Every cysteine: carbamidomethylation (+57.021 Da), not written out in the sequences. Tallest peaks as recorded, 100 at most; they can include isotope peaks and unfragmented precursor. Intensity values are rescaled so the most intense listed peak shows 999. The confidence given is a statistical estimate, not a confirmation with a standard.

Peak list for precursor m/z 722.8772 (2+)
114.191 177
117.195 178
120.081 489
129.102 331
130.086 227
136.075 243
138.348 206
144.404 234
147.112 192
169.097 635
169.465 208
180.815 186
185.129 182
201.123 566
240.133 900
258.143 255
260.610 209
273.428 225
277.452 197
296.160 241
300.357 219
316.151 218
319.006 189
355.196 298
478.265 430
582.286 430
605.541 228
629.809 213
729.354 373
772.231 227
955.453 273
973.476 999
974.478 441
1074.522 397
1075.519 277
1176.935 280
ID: VSALTPFFGYAGSK - 90%
Modifications: none | Molecular formula: C69H101N15O19 | Calculated monoisotopic mass: 1443.7398 Da | Share of listed intensity explained: 55% | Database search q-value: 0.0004 | Protein match: long-chain-fatty-acid--CoA ligase (SLC27A6, A0A671W167) | Protein positions: 448-461 | Precursor neutral mass: 1443.740 Da
Interpreted peaks: 147.112 is y(1), 582.286 is y(6), 729.354 is y(7), 973.476 is y(9), 1074.522 is y(10), 258.143 is b(3), 129.102 is y(1)-H2O, 130.086 is y(1)-NH3, 169.097 is b(2)-H2O, 240.133 is b(3)-H2O, 185.129 is internal AL, 120.081 is imm(F), 136.075 is imm(Y), 974.478 is y(9) 13C, 1075.519 is y(10) 13C

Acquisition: Biological source: Sparus aurata. Experimental condition: material: liver; trial: overcrowding; time: 54 days. The enzyme used for digestion was trypsin. Data were collected on Q Exactive.